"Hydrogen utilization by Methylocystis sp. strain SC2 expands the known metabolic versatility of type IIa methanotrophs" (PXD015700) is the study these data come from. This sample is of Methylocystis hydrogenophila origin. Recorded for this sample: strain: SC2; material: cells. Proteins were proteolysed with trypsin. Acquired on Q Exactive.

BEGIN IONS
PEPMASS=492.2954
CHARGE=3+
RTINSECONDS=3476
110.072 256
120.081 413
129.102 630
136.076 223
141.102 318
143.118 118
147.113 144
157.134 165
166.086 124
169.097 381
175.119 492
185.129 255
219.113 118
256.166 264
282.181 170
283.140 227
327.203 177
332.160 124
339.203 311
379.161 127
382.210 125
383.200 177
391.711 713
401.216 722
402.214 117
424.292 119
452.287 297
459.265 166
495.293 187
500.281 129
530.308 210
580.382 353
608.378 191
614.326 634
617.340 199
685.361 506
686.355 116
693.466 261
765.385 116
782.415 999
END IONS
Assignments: y1+ at 175.119; y3+ at 401.216; y4+ at 500.281; y5+ at 614.326; y6+ at 685.361; y7+ at 782.415; y7++ at 391.711; b6+ at 580.382; b7+ at 693.466; y3-H2O+ at 383.200; y7-NH3+ at 765.385; b6-NH3++ at 282.181; int(PA-CO) at 141.102; int(AL-CO) at 157.134; int(PA) at 169.097; int(AL) at 185.129; int(PAN) at 283.140; int(PALG) at 339.203; int(PANV) at 382.210; int(PALGL) at 452.287
Top candidate: IKPALGLPANVPER (65%); or IKPALGIPANVPER (35%)
The I/L forms fit the peaks equally well.